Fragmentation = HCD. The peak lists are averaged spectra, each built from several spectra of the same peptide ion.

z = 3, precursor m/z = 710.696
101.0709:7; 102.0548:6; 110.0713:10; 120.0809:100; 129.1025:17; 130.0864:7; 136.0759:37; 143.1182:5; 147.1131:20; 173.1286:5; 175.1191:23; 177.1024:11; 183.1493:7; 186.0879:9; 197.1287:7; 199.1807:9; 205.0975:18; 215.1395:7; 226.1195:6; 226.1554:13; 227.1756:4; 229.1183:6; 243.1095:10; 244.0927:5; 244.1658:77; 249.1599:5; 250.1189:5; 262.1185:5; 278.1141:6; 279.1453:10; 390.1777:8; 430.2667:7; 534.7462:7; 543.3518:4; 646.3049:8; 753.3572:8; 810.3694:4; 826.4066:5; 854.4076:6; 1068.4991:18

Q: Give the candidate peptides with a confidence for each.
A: FGGQILDTVDIENYISVPK and a sodium ion in place of a proton (+21.982 Da), position not fixed by the fragments [confident]

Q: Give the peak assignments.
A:
| m/z | ion |
|---|---|
| 147.1131 | y1 |
| 244.1658 | y2 |
| 430.2667 | y4 |
| 543.3518 | y5 |
| 205.0975 | b2 |
| 262.1185 | b3 |
| 390.1777 | b4 |
| 753.3572 | b7 |
| 854.4076 | b8 |
| 1068.4991 | b10 |
| 129.1025 | y1-H2O |
| 130.0864 | y1-NH3 |
| 226.1554 | y2-H2O |
| 177.1024 | a2 |
| 826.4066 | a8 |
| 186.0879 | int(GQ) |
| 197.1287 | int(VP) |
| 199.1807 | int(IL-CO) |
| 227.1756 | int(IL) |
| 229.1183 | int(DI) |
| 243.1095 | int(GGQ) |
| 244.0927 | int(EN) |
| 250.1189 | int(NY-CO) |
| 278.1141 | int(NY) |
| 101.0709 | imm(Q) |
| 102.0548 | imm(E) |
| 120.0809 | imm(F) |
| 136.0759 | imm(Y) |

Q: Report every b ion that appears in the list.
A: b2, b3, b4, b7, b8 and b10.

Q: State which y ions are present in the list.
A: y1, y2, y4 and y5.